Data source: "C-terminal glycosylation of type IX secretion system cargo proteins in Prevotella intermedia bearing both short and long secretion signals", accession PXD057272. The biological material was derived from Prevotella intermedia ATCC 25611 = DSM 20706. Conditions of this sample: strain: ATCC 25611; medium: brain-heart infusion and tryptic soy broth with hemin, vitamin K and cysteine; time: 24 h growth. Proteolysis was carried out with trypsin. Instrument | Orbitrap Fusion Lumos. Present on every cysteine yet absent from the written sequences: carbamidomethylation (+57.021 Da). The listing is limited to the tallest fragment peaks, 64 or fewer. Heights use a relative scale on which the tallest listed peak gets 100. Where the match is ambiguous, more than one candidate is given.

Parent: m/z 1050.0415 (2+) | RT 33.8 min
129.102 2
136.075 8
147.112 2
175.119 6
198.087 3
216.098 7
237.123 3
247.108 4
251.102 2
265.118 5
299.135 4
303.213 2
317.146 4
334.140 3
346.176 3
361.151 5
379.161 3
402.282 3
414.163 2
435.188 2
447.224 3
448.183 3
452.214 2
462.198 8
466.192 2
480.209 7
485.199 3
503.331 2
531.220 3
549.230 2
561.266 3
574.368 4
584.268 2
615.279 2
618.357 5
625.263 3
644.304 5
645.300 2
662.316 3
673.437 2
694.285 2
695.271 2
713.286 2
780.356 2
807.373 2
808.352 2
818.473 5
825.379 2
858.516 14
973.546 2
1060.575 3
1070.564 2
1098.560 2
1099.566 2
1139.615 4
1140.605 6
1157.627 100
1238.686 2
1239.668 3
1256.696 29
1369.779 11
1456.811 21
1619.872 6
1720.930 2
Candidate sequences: {"YTNTYSIVPSDNAVATVKR": "secure"}
Elemental formula: C92H147N25O31 | Matched intensity: 82% | Bonds covered: 16 of 18 | Protein match: SusC/RagA family protein (CUB97_06180, A0A2M8M9J5) | Position in protein: 708-726 | Neutral mass: 2098.068 Da
Matched peaks:
  136.075 immonium Y
  175.119 y1
  198.087 int. TN-H2O
  216.098 int. TN
  237.123 a2
  247.108 b2-H2O
  251.102 int. YS
  265.118 b2
  299.135 int. TNT-H2O
  303.213 y2
  317.146 int. TNT
  361.151 b3-H2O
  379.161 b3
  402.282 y3
  414.163 int. PSDN
  452.214 a4
  462.198 b4-H2O
  466.192 int. NTYS
  480.209 b4
  485.199 int. PSDNA
  503.331 y4
  574.368 y5
  584.268 int. PSDNAV
  625.263 b5-H2O
  673.437 y6
  825.379 b7-H2O
  858.516 y8
  973.546 y9
  1060.575 y10
  1139.615 y11-H2O
  1140.605 y11-NH3
  1157.627 y11
  1238.686 y12-H2O
  1239.668 y12-NH3
  1256.696 y12
  1369.779 y13
  1456.811 y14
  1619.872 y15
  1720.930 y16